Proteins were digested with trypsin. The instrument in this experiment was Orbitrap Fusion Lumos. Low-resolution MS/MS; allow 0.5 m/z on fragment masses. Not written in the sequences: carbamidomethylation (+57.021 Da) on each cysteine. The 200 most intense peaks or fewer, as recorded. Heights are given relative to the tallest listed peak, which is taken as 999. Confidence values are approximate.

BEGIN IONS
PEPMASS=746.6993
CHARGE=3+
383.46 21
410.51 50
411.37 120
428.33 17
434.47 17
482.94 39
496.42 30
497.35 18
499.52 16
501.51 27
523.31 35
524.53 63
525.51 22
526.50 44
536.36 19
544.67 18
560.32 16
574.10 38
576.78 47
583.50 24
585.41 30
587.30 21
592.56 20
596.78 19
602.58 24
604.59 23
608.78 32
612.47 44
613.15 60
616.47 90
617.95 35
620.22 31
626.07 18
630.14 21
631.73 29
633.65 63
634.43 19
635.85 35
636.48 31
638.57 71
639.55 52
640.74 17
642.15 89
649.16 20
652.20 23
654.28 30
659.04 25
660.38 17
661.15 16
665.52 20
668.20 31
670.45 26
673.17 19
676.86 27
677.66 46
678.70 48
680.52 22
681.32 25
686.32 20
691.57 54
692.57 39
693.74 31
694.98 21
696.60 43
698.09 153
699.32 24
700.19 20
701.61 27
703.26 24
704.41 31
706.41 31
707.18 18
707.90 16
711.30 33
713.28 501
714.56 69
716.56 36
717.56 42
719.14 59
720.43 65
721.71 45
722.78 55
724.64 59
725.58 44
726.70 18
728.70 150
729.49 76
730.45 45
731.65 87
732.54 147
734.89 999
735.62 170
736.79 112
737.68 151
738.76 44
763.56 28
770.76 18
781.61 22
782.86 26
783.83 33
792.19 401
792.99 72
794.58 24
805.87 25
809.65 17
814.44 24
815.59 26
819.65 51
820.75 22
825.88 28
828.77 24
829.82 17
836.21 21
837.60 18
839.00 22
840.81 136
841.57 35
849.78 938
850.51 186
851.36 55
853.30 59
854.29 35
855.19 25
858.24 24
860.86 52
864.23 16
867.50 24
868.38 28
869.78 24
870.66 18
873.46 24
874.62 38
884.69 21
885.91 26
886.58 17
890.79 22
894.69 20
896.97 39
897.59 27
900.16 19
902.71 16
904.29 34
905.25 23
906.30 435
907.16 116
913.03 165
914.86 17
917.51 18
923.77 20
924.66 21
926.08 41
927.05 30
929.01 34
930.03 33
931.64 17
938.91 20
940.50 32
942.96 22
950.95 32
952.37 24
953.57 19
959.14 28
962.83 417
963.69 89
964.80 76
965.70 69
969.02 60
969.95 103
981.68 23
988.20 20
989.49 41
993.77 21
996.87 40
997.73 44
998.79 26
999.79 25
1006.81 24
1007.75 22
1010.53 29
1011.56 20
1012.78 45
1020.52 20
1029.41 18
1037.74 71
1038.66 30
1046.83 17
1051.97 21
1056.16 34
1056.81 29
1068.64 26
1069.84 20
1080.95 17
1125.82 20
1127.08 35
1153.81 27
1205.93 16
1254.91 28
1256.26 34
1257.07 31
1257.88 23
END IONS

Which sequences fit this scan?
QWLIDTEEATSPHFGEIHK (near certain, 99%)

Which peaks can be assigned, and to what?
642.15	y17+++
698.09	b18+++ or y18-H2O+++
713.28	y6-NH3
732.54	y13-H2O++
792.19	y14++
840.81	y15-H2O++ or y15-NH3++
849.78	y15++
850.51	y7-NH3
851.36	y7-NH3 isotope
867.50	y7
906.30	y16++
962.83	y17++

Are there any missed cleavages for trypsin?
None.

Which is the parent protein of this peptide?
Theta class glutathione S-transferase (SELMODRAFT_144252, D8R6U7), residues 209 to 227 (shared; other genes: 1).